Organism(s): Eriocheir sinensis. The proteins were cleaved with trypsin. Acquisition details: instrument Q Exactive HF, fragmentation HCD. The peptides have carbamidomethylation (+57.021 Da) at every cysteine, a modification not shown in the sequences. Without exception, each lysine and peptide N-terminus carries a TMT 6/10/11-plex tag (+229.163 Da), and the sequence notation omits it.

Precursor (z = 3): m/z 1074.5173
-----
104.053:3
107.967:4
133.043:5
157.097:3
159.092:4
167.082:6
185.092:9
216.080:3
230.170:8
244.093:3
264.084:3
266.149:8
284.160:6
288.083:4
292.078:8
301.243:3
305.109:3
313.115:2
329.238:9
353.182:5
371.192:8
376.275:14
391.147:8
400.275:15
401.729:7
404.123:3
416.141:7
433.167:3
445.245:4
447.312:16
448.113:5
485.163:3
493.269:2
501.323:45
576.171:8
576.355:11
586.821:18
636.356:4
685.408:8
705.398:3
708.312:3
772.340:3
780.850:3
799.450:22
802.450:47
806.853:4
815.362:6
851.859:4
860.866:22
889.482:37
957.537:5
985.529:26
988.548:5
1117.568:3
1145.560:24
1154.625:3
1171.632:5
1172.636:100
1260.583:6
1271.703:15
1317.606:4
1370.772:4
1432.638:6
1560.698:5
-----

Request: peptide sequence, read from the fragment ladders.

A precursor at m/z 1074.5173 with charge 3+ means a neutral mass of 3220.530 Da.

y ions read from the C-terminal end; the starting point is water plus a proton (19.018):
y1 376.275: +357.257 = K(+229.16)
y2 447.312: +71.037 = A
y3 576.355: +129.043 = E
y4 705.398: +129.043 = E
y5 802.450: +97.052 = P
y6 889.482: +87.032 = S
y7 988.548: +99.066 = V
y9 1172.636: +184.088 = possibly P + S
y10 1271.703: +99.067 = V
y11 1370.772: +99.069 = V
MH+ exceeds the last y ion by 1850.77, corresponding to a stretch of undetermined residues

From a start of one proton (1.007), the b ions read from the N-terminal end:
b1 329.238: +328.231 = V with the terminal +229.16
b2 400.275: +71.037 = A
b3 501.323: +101.048 = T
b5 685.408: +184.085 = possibly P + S
b6 799.450: +114.042 = N
b7 985.529: +186.079 = W
b8 1145.560: +160.031 = C(+57.02)
b9 1260.583: +115.023 = perhaps D
b10 1317.606: +57.023 = G
b11 1432.638: +115.032 = D
b12 1560.698: +128.060 = Q

The complement of y 1370.772 lies 291.07 from b 1560.698: possibly C(+57.02) + M

Result: VAT<gap 184.085>NWC<gap 115.023>GDQ<gap 291.07>VV<gap 184.088>VSPEEAK, incomplete where a mass is shown.

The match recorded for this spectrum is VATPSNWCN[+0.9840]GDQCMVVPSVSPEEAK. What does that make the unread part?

184.085 = PS (calculated 184.085)
115.023 = N[+0.9840] (calculated 115.027)
291.07 = C[+57.0215]M (calculated 291.071)
184.088 = PS (calculated 184.085)
The whole peptide comes to 3220.524 Da, against 3220.530 measured.

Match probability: 0.99
Peaks accounted for: y9 1172.636; y5 802.450; b3 501.323; y6 889.482; b7 985.529; b8 1145.560; b6 799.450; y9²⁺ 586.821; y2 447.312; b2 400.275; y10 1271.703; y1 376.275; y3 576.355; b1 329.238; internal PS 185.092; internal CM 292.078; internal PSVS 371.192; internal VPS-H2O 266.149; b5 685.408; tag ion 230.170; internal CMV 391.147; y5²⁺ 401.729; internal N[+0.9840]GDQ 416.141; internal PS-H2O 167.082; internal VPS 284.160; b11 1432.638; b9 1260.583; imm(C(cam)) 133.043; internal CN[+0.9840]GD 448.113; b12 1560.698; y7 988.548; a7 957.537; b10 1317.606; y10²⁺ 636.356; imm(W) 159.092; internal N[+0.9840]GD 288.083; y6²⁺ 445.245; y11 1370.772; internal PS-CO 157.097; y9-H2O 1154.625; y4 705.398; imm(M) 104.053; internal CM-CO 264.084; internal DQ 244.093; internal DQC 404.123; a8 1117.568; a1 301.243